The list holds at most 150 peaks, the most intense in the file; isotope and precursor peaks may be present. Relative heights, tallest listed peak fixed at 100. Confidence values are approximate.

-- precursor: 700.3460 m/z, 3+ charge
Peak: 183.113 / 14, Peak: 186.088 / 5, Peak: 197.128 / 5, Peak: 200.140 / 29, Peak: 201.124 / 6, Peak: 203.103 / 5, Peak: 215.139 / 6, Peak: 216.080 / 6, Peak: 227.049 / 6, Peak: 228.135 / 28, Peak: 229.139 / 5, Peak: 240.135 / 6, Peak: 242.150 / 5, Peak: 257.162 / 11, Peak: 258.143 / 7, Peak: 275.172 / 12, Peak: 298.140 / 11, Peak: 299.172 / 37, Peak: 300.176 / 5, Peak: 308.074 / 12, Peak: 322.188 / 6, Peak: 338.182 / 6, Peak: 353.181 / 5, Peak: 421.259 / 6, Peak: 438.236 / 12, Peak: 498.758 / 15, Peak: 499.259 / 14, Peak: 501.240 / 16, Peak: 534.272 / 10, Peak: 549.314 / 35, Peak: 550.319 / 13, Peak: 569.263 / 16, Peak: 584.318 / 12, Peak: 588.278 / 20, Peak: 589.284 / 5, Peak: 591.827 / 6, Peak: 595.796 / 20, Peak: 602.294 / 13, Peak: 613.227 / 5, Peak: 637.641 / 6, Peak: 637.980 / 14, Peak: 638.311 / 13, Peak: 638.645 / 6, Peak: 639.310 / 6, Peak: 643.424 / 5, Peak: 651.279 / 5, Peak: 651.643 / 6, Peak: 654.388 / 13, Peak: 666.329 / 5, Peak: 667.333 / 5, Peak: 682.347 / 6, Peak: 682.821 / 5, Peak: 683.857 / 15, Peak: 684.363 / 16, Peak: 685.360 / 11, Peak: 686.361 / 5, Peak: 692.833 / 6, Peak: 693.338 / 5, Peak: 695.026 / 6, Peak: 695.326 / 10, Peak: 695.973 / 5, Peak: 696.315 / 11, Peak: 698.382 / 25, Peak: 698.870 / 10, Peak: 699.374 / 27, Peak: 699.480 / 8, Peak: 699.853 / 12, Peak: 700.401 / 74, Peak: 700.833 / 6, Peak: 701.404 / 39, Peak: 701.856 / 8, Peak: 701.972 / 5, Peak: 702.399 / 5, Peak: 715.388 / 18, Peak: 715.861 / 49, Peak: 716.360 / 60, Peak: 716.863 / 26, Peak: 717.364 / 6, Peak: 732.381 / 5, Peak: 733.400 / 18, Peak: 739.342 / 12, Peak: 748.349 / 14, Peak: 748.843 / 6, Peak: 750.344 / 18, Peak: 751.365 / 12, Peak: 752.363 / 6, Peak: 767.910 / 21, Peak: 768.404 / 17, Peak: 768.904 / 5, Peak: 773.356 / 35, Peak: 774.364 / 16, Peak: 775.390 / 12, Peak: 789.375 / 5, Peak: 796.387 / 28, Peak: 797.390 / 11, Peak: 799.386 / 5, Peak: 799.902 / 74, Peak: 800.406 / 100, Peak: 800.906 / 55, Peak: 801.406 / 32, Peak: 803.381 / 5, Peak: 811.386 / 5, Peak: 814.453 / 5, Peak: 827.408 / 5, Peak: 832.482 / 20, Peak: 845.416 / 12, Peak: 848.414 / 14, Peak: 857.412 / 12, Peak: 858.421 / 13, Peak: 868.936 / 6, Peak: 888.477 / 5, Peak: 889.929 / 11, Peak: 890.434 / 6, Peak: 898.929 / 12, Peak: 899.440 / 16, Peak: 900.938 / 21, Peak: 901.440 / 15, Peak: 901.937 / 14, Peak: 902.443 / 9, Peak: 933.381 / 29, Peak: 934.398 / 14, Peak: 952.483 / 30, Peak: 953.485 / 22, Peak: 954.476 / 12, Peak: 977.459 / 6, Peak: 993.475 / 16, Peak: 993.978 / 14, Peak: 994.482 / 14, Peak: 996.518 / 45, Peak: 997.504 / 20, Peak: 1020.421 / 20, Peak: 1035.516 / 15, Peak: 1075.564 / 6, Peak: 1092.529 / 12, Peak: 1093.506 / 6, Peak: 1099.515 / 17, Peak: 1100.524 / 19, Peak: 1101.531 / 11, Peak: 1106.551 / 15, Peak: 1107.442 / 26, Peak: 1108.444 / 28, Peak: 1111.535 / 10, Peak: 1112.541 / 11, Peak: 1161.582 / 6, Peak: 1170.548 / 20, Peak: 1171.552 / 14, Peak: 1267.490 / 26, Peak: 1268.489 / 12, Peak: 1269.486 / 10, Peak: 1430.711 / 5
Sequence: none found

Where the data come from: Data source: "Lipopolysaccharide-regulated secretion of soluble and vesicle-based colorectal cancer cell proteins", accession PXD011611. Sample origin: Homo sapiens. The sample: health: colorectal cancer. The proteins underwent trypsin digestion. Mass spectrometer: Q Exactive. Fragmentation method: HCD.